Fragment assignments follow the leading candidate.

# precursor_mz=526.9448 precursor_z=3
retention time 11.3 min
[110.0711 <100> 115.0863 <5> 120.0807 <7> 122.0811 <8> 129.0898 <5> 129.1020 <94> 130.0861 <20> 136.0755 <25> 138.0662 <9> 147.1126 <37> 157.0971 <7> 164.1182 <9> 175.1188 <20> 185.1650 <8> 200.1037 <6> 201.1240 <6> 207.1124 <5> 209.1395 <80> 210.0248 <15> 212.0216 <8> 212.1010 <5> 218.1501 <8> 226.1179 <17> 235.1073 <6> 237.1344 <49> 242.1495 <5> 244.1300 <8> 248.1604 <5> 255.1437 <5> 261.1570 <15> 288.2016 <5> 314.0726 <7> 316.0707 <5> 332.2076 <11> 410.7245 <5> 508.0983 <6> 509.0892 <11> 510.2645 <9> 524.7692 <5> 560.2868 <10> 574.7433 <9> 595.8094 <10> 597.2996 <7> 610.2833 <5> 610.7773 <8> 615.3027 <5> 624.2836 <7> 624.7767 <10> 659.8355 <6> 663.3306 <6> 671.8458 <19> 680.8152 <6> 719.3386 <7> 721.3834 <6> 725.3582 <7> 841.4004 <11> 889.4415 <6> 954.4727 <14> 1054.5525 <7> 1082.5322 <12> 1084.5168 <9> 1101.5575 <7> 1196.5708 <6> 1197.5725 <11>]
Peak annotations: 147.11 y1 | 261.16 y2 | 1101.56 y10 | 615.30 y11^2+ | 671.85 y12^2+ | 721.38 y13^2+ | 237.13 b2 | 410.72 b7^2+ | 524.77 b9^2+ | 560.29 b10^2+ | 595.81 b11^2+ | 659.84 b12^2+ | 129.10 y1-H2O | 130.09 y1-NH3 | 244.13 y2-NH3 | 1084.52 y10-NH3 | 663.33 y12-NH3^2+ | 332.21 b3-H2O | 209.14 a2 | 200.10 AQ internal | 242.15 LQ internal | 110.07 Imm-H
Putative peptide: HVLQGERPMAAQNK - 0.99
Mods: none
Chemical formula: C66H111N23O20S
Share of listed intensity explained: 59%
Cleavages seen: 10 of 13
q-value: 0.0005

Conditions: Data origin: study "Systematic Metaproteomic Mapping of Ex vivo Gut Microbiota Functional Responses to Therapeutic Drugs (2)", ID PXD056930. Ex vivo fecal microbiota cultured with drugs; proteins trypsin-digested; label-free nanoLC-MS/MS on C18 tip column, 1 h gradient, Orbitrap Exploris 480, DDA top-15 HCD. The sample: organism: human gut metagenome; material: feces (ex vivo cultured gut microbiota). The enzyme used for digestion was trypsin. Measured on Orbitrap Exploris 480 (HCD).